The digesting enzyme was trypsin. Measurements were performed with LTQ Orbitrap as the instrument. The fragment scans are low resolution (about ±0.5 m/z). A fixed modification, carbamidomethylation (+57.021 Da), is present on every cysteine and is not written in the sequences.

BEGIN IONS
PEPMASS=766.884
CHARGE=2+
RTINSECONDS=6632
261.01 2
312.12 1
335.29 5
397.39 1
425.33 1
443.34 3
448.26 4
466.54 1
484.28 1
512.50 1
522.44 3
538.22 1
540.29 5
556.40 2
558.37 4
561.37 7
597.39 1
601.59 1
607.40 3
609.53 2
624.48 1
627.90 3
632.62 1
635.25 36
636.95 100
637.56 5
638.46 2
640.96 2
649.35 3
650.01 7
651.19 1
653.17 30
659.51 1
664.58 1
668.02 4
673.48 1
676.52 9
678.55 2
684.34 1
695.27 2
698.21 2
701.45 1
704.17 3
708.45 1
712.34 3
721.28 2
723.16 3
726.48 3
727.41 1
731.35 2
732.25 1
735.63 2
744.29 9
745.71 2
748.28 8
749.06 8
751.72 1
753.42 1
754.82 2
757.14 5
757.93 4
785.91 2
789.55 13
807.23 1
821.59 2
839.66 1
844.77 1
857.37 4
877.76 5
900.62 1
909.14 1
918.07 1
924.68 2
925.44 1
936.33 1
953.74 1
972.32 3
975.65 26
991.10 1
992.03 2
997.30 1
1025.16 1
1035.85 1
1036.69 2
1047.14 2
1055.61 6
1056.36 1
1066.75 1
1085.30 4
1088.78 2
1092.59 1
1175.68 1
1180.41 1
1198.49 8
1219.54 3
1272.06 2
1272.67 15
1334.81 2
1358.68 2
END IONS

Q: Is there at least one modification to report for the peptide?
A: No reportable modification.

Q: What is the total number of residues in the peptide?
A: 12 residues long.

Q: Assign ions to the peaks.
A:
y2	335.29
y3	448.26
b5-H2O	540.29
b5	558.37
y4	561.37
y10^2	636.95
y5	676.52
b6-H2O	726.48
b6-H2O 13C	727.41
b6	744.29
y6	789.55
b7	857.37
b8	972.32
y7	975.65
y8	1088.78
b10	1198.49
y10	1272.67

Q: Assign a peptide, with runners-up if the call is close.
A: MEPSLWLDLLCR
Probability: 99%
Competing matches: none

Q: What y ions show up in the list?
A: y2, y3, y4, y5, y6, y7, y8 and y10.

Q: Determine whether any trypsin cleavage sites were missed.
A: No missed cleavages.

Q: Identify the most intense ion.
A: You are looking at y10^2 at m/z 636.95, which corresponds to the last 10 residues (PSLWLDLLCR), charge 2+.